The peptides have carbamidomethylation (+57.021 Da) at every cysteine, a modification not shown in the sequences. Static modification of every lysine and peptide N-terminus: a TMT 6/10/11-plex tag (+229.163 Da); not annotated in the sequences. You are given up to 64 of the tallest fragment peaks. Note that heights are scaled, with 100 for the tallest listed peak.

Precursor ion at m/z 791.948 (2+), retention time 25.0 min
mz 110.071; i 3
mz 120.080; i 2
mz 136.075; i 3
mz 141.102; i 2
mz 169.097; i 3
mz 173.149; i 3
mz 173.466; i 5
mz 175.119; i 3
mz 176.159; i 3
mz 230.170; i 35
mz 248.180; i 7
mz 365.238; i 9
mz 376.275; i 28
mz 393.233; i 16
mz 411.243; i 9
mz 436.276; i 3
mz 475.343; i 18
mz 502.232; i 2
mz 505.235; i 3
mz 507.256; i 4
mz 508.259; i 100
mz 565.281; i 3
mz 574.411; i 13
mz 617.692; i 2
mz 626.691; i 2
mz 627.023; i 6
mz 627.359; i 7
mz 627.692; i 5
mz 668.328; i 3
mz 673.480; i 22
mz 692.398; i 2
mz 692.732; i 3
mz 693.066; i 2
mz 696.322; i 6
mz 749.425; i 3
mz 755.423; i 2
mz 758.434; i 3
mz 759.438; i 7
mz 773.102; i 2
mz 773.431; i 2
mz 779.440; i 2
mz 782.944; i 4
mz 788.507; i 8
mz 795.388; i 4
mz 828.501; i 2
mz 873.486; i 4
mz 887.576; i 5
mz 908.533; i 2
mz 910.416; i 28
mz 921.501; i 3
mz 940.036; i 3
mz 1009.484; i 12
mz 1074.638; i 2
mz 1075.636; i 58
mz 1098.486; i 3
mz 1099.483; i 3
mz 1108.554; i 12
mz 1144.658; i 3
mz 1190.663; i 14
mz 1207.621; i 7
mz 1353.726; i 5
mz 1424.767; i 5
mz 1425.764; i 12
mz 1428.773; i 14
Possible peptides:
1. YN[+0.9840]GMVDVVVK: 99%
Formula: C66[13C]8H121N13[15N]2O20S; Calculated monoisotopic mass: 1581.8842 Da; Organism: Chaetomium thermophilum; Measured neutral mass: 1581.881 Da; Order not fixed by the main ion series: none
Fragment ions: 508.259 -> b2, 1075.636 -> y8, 230.170 -> intact tag, 910.416 -> b6, 376.275 -> y1, 673.480 -> y4, 475.343 -> y2, 393.233 -> b1, 1190.663 -> y9, 574.411 -> y3, 1009.484 -> b7, 1108.554 -> b8, 365.238 -> a1, 788.507 -> y5, 1207.621 -> b9, 696.322 -> b4, 887.576 -> y6, 795.388 -> b5, 782.944 -> prec-H2O++, 136.075 -> imm. Y, 668.328 -> a4, 565.281 -> b3

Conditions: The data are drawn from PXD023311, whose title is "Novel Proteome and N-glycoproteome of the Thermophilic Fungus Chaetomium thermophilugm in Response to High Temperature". The sample comes from Thermochaetoides thermophila. Sample conditions: strain: CGMCC 3.17990; material: mycelium; medium: CCM medium; time: 3 days growth; temperature: 30, 50 and 55 °C mixed in one TMT set; fraction: 18. The enzyme used for digestion was trypsin. Precursors were fragmented using HCD; instrument: Q Exactive Plus.